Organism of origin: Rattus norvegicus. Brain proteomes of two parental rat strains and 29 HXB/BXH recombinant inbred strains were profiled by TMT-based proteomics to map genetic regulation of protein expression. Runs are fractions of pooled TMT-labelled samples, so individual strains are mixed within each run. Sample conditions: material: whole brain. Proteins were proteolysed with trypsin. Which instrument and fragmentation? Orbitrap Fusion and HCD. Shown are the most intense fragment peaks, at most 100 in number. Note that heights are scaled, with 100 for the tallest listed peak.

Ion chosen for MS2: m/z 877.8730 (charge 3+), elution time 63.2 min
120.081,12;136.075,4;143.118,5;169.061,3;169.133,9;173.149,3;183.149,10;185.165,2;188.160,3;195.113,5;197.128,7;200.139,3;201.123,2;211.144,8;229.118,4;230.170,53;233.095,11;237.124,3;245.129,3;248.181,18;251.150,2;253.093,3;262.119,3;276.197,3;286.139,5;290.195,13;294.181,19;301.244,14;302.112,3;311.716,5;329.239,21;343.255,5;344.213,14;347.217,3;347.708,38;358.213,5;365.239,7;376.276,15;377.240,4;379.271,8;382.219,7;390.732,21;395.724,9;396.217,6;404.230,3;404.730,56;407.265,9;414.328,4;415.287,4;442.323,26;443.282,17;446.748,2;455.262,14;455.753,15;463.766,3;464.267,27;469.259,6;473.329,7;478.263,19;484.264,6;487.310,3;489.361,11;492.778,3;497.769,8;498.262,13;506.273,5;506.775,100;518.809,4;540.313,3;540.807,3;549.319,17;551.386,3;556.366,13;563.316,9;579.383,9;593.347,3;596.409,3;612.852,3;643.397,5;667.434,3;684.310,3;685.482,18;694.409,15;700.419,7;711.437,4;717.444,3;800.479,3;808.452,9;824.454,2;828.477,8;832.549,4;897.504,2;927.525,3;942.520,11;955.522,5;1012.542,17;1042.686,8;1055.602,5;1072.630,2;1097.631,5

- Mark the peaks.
  120.081 (Imm-F) | 230.170 (tag ion) | 344.213 (b1) | 376.276 (y1) | 415.287 (a2) | 443.282 (b2) | 489.361 (y2) | 556.366 (b3) | 643.397 (b4) | 685.482 (y4) | 700.419 (b5) | 800.479 (a6) | 828.477 (b6) | 832.549 (y5) | 942.520 (b7) | 1042.686 (y7) | 1055.602 (b8)

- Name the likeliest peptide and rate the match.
  [+229.1629]-NVLSGQNLQPPVIPLFPVIK[+229.1629]
Est. probability: 99%
Competing matches: nothing close